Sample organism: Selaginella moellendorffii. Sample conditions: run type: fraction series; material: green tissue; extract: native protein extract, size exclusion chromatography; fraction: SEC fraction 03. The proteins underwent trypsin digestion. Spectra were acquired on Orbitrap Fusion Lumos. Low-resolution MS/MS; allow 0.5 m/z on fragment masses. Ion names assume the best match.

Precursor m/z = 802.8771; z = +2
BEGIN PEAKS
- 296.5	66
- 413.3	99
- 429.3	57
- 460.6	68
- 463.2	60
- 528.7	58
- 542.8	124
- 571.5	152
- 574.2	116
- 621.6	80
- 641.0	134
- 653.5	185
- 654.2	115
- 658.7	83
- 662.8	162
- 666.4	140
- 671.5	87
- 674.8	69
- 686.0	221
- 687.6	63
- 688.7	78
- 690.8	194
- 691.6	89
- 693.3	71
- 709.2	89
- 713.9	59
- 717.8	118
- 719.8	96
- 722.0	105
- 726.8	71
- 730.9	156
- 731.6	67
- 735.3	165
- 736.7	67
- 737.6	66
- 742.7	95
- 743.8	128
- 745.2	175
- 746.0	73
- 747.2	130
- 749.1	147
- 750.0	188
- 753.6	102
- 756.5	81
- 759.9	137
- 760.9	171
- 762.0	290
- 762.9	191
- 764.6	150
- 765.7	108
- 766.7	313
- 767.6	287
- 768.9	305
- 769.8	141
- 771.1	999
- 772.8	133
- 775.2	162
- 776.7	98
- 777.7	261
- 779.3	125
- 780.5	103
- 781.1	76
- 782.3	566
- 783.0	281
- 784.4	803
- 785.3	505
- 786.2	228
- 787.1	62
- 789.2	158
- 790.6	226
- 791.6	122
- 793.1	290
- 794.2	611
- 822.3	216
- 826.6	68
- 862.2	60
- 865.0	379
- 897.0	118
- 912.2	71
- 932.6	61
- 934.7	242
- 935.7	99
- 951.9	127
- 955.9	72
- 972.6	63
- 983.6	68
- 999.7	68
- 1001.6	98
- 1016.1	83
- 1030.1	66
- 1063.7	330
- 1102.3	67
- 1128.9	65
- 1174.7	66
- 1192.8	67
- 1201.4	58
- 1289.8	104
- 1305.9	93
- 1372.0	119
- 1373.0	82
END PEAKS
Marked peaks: y5+ (571.5), y9+ (1063.7), y13++ (753.6), b4+ (413.3), b6+ (671.5), b7-H2O+ (782.3), y11++ or b6-H2O+ (653.5), precursor-H2O++ (794.2)
Top hit: VAELEEEM(ox)SSLHSK (confidence 99%)
Modifications: oxidation on M8 | Calculated monoisotopic mass: 1603.7400 Da | Precursor error: -0.2 ppm | Share of listed intensity explained: 14% | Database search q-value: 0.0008 | Species: Selaginella moellendorffii | Precursor neutral mass: 1603.740 Da | Stretches of unproven order: A2-L4, E7-S9, S10-K14